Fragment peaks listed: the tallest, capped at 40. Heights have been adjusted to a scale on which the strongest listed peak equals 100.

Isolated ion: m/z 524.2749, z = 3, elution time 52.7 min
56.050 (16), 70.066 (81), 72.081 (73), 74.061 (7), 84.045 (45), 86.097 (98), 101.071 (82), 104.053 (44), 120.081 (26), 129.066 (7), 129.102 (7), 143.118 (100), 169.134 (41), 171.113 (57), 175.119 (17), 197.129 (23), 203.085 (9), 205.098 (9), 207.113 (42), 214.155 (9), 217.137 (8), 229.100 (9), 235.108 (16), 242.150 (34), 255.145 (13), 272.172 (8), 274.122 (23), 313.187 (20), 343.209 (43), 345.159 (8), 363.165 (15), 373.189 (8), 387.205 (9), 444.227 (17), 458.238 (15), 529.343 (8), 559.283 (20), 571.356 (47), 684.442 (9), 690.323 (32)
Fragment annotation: 175.119: y1 +R; 272.172: y2 +P; 343.209: y3 +A; 458.238: y4 +D; 559.283: y5 +T; 690.323: y6 +M; 171.113: b2 +AV; 242.150: b3 +A; 313.187: b4 +A; 444.227: b5 +M; 255.145: y2-NH3; 143.118: a2; 214.155: a3; 169.134: int PV-CO; 197.129: int PV; 203.085: int AM; 274.122: int AAM; 373.189: int MLQ; 387.205: int AAML; 70.066: immonium P; 72.081: immonium V; 74.061: immonium T; 84.045: immonium Q-NH3; 86.097: immonium L/I; 101.071: immonium Q; 104.053: immonium M
Best hit: AVAAMLQPVMTDAPR
Conf.: confident
Modified residues: none
Formula: C67H115N19O20S2
Share of listed intensity explained: 80%
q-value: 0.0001
Source protein: Methionine--tRNA ligase (metG, A0A3F3HG39)
Species: Fructobacillus tropaeoli
Stretches of unproven order: A1-V2, L6-V9

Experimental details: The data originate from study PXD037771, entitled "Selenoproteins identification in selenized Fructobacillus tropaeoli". Derived from Fructobacillus tropaeoli. The study examines how the lactic acid bacterium Fructobacillus tropaeoli CRL 2034 makes selenoproteins. Cells were grown with 0 or 5 ppm selenium, and their cell-free extracts were separated by size-exclusion chromatography with selenium detection by ICP-MS. The main selenium peak was then digested and analysed by shotgun proteomics. Conditions of this sample: strain: CRL 2034; material: cell-free extract; medium: MRSf; time: 24 h growth; extract: size-exclusion chromatography selenium peak fraction, trypsin digest. Digestion was done with trypsin. The instrument was Q Exactive HF, and the fragmentation method was HCD.